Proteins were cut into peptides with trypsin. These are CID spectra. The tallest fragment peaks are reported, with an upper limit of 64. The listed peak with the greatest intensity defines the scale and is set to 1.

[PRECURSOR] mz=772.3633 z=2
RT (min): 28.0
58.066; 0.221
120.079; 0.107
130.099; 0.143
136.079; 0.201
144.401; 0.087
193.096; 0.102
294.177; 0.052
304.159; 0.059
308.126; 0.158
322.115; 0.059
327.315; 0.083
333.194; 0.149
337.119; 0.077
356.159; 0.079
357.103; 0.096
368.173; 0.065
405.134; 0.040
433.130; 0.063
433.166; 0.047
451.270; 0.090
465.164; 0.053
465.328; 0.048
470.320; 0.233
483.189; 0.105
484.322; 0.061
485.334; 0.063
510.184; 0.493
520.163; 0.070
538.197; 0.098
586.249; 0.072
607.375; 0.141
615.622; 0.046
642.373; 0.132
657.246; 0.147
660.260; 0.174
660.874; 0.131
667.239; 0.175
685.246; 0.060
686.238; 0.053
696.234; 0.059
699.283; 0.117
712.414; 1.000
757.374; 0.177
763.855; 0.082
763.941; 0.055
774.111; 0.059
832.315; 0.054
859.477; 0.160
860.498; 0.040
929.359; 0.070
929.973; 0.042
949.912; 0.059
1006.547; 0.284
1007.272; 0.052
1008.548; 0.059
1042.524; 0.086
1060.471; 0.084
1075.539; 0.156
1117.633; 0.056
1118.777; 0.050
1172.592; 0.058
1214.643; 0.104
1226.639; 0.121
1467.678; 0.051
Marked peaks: y4 = 484.322, y6 +PM = 712.414, y7 +F = 859.477, y8 +F = 1006.547, y10 +GY = 1226.639, b6 = 685.246, b7 +F = 832.315, b8 +P = 929.359, b4-H2O = 357.103, b5-H2O = 520.163, b6-H2O = 667.239, a6 = 657.246, prec-NH3²⁺ = 763.855, internal-DGYF = 483.189, immonium F = 120.079
Best candidate: SDDGYFFPMPVIR
Estimated confidence: very high
Mods: none | Molecular formula: C72H102N16O20S | Theoretical neutral mass: 1542.7177 Da | Explained intensity: 35% | Backbone bonds with an ion: 6 of 12 | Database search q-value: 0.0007 | Measured neutral mass: 1542.712 Da